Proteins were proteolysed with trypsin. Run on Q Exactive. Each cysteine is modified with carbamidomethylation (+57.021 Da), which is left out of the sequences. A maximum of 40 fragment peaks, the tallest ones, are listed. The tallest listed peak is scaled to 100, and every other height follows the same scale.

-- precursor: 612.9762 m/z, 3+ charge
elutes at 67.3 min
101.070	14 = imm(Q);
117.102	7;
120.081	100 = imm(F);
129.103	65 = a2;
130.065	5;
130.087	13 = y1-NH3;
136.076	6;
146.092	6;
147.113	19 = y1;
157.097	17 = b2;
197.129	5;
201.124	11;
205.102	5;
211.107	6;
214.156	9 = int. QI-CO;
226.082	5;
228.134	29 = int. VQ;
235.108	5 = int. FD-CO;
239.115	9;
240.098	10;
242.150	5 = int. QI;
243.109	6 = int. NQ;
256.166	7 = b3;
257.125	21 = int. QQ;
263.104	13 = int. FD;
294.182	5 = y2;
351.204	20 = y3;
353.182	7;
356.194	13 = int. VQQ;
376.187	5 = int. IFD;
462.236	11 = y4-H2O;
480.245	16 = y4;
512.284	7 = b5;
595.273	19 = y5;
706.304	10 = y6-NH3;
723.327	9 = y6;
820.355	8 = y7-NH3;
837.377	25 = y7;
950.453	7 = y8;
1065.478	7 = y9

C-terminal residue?
Residue: lysine (K).

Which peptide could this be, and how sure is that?
GVVQQIFDINQDEGFK
ID confidence: 0.99
Runners-up: none close